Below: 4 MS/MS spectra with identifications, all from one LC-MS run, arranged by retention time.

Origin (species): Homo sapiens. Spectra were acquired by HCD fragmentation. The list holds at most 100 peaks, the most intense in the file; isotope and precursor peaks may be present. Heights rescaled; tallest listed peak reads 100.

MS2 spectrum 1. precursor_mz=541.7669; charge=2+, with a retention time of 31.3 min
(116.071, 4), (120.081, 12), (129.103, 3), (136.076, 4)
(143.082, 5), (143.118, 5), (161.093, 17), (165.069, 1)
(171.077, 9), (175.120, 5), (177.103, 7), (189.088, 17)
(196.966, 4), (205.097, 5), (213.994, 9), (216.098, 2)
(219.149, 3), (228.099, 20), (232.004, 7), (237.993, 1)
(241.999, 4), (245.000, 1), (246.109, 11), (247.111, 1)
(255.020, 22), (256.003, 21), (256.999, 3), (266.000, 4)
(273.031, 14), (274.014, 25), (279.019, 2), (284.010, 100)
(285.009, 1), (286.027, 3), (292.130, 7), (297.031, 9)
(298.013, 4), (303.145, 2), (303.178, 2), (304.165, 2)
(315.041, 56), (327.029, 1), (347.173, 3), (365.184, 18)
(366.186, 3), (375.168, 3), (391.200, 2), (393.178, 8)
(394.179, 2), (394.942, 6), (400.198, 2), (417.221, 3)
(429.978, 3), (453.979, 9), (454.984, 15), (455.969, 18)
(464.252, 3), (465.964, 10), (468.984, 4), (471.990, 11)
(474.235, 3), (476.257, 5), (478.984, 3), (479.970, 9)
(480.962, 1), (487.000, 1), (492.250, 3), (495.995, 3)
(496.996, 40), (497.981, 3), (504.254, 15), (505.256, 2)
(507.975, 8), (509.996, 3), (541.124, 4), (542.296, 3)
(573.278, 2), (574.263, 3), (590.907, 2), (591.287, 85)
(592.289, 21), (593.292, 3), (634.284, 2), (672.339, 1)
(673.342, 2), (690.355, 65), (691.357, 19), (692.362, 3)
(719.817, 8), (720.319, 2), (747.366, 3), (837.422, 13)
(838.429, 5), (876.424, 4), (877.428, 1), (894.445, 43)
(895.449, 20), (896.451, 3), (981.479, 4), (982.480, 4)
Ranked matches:
- TSGFVSSNQR [very high]
Peak labels:
ion	m/z
immonium F	120.081
a2	161.093
b2-H2O	171.077
y1	175.120
b2	189.088
b3-H2O	228.099
b3	246.109
b3 iso1	247.111
internal-SGF	292.130
y2	303.178
internal-GFV	304.165
a4	365.184
a4 iso1	366.186
b4-H2O	375.168
internal-SGFV	391.200
b4	393.178
b4 iso1	394.179
y3-NH3	400.198
y3	417.221
a5	464.252
b5-H2O	474.235
b5	492.250
y4	504.254
y4 iso1	505.256
y5-H2O	573.278
y5-NH3	574.263
y5	591.287
y5 iso1	592.289
y5 iso2	593.292
y6-H2O	672.339
y6	690.355
y6 iso1	691.357
y6 iso2	692.362
y7	837.422
y7 iso1	838.429
y8	894.445
y8 iso1	895.449
y8 iso2	896.451
y9	981.479
y9 iso1	982.480

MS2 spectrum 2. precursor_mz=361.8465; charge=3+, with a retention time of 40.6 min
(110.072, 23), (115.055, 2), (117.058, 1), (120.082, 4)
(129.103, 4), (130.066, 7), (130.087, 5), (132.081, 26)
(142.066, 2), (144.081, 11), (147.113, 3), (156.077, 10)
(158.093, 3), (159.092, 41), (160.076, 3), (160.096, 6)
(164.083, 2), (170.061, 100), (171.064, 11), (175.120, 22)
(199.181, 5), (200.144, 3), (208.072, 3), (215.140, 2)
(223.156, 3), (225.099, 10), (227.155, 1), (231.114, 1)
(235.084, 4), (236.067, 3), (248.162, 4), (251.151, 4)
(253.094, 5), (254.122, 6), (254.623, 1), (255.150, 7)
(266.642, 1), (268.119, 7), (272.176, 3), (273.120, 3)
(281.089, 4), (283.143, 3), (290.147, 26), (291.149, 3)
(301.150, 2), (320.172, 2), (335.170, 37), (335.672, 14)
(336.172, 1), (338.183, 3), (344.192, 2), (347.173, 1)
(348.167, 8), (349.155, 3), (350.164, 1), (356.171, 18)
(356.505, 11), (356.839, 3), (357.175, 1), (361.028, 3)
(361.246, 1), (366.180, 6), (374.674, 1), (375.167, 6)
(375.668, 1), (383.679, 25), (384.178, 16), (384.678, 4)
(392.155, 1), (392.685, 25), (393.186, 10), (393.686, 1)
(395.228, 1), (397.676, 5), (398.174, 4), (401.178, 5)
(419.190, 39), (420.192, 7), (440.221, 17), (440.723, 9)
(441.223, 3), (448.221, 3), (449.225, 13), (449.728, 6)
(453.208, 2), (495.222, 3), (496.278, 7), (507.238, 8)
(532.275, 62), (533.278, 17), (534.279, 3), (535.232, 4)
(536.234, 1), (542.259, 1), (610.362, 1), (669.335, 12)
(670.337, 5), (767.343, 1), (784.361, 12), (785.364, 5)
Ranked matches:
- WLN(+0.98)HLEDR [very high]
Peak labels:
ion	m/z
immonium H	110.072
y1-NH3	158.093
immonium W	159.092
immonium W iso1	160.096
y1	175.120
internal-HL-CO	223.156
internal-N(+0.98)H-CO	225.099
internal-HL	251.151
internal-N(+0.98)H	253.094
y4(2+)	266.642
b4-NH3(2+)	268.119
a2	272.176
y2-NH3	273.120
y2	290.147
y2 iso1	291.149
y5(2+)	335.170
y5(2+) iso1	335.672
y5(2+) iso2	336.172
precursor-NH3(3+)	356.171
precursor-NH3(3+) iso1	356.505
precursor-NH3(3+) iso2	356.839
precursor-NH3(3+) iso3	357.175
internal-LN(+0.98)H	366.180
y6-H2O(2+)	383.679
y6-H2O(2+) iso1	384.178
y6-H2O(2+) iso2	384.678
y6(2+)	392.685
y6(2+) iso1	393.186
y6(2+) iso2	393.686
y3-H2O	401.178
y3	419.190
y3 iso1	420.192
y7-H2O(2+)	440.221
y7-H2O(2+) iso1	440.723
y7-H2O(2+) iso2	441.223
y7(2+)	449.225
y7(2+) iso1	449.728
internal-N(+0.98)HLE	495.222
y4	532.275
y4 iso1	533.278
y4 iso2	534.279
b4-NH3	535.232
b4-NH3 iso1	536.234
y5	669.335
y5 iso1	670.337
y6	784.361
y6 iso1	785.364

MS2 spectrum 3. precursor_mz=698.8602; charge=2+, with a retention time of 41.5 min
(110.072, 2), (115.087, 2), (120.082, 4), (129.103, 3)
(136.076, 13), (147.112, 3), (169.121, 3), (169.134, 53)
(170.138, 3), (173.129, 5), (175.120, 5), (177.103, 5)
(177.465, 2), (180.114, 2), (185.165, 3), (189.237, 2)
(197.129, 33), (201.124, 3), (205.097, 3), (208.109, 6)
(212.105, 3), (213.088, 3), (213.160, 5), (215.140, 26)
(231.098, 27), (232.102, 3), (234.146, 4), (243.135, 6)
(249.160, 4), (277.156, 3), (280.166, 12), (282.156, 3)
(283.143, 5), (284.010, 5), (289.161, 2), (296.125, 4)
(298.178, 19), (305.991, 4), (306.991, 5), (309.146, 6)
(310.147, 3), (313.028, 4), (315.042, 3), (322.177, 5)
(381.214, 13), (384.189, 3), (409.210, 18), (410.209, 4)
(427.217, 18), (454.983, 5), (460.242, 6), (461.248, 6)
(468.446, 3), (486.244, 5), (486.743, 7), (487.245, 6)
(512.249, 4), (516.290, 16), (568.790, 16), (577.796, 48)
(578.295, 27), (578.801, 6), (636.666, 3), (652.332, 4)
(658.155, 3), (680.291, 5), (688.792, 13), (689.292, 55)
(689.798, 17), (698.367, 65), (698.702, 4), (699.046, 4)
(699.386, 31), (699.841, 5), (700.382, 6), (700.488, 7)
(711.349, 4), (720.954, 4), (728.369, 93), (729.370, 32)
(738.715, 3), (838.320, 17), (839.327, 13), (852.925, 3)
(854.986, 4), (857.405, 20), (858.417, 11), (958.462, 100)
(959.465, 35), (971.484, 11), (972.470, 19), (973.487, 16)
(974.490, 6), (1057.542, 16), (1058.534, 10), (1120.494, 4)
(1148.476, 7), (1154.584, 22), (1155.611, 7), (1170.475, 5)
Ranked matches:
- Q(+0.98)LPVTEPDINNR [very high]
Peak labels:
ion	m/z
internal-PV-CO	169.134
internal-PV-CO iso1	170.138
internal-VT-CO	173.129
y1	175.120
internal-PV	197.129
internal-VT	201.124
internal-PD	213.088
a2	215.140
internal-TE	231.098
internal-TE iso1	232.102
b2	243.135
internal-PVT-H2O	280.166
y2	289.161
internal-PVT	298.178
b3-H2O	322.177
internal-PVTE	427.217
y4	516.290
y10-H2O(2+)	568.790
y10(2+)	577.796
y10(2+) iso1	578.295
y10(2+) iso2	578.801
y6-NH3	711.349
y6	728.369
y6 iso1	729.370
y7	857.405
y8	958.462
y8 iso1	959.465
y9	1057.542
y10	1154.584

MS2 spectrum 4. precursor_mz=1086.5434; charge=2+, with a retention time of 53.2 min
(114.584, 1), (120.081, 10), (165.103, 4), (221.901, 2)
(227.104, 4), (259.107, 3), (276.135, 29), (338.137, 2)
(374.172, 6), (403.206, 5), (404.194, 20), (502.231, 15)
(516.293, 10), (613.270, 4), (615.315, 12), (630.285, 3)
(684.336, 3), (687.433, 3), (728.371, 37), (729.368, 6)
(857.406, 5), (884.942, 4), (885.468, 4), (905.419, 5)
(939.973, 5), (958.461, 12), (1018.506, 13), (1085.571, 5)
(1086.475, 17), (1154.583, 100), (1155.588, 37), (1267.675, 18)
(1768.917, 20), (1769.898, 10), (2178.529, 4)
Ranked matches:
- FQQPEFQLPVTEPDINNR [very high]
Peak labels:
ion	m/z
immonium F	120.081
internal-PE	227.104
b2-NH3	259.107
b2	276.135
internal-PEF	374.172
y3	403.206
b3	404.194
internal-QPEF	502.231
y4	516.293
b5-NH3	613.270
internal-PEFQL	615.315
b5	630.285
y6	728.371
y6 iso1	729.368
y7	857.406
y15(2+)	884.942
b7	905.419
y16-H2O(2+)	939.973
y8	958.461
b8	1018.506
y10	1154.583
y10 iso1	1155.588
y11	1267.675
y15	1768.917
b15	1769.898